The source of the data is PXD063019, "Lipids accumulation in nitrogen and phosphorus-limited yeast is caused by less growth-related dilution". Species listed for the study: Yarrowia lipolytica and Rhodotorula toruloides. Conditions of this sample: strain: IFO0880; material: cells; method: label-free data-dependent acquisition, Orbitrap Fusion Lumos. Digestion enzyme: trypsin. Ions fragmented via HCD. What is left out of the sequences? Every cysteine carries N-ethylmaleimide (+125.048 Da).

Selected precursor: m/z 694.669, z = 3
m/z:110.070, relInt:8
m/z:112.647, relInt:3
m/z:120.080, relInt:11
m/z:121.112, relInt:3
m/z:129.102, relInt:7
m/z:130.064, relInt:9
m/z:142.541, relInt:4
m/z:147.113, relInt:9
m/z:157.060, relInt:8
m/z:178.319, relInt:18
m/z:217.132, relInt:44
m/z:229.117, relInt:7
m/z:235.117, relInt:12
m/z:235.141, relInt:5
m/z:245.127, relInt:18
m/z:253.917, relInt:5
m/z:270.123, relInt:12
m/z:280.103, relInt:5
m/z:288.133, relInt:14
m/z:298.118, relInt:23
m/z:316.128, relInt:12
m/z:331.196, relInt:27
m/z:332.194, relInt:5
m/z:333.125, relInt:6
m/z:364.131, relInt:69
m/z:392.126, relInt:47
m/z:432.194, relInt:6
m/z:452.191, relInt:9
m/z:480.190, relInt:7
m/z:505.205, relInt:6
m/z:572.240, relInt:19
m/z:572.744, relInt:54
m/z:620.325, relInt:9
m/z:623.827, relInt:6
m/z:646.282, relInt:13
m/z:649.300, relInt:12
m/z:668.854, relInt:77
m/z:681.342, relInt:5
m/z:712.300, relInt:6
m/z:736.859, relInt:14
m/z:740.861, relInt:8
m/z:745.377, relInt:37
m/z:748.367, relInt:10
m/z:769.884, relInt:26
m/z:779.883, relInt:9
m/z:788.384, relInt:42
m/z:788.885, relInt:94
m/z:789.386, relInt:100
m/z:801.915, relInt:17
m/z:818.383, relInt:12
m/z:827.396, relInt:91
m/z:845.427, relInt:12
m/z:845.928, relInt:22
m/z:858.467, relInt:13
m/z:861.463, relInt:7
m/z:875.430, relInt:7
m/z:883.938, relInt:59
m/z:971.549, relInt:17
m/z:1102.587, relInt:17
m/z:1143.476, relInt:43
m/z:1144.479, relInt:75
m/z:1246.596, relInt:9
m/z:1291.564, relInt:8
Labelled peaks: 147.113 (y1) | 745.377 (y7) | 858.467 (y8) | 971.549 (y9) | 1102.587 (y10) | 620.325 (y11++) | 668.854 (y12++) | 769.884 (y14++) | 827.396 (y15++) | 883.938 (y16++) | 316.128 (b2) | 129.102 (y1-H2O) | 818.383 (y15-H2O++) | 875.430 (y16-NH3++) | 298.118 (b2-H2O) | 288.133 (a2) | 110.070 (imm(H))
Best candidate: EWIDSDPHMIIGNAEQVK [almost certain, 99%]
Mods: none; Theoretical neutral mass: 2080.9888 Da; Cleavages seen: 10 of 17; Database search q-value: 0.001; Precursor neutral mass: 2080.985 Da; Order not shown by the fragments: E1-W2, S5-D6, G12-V17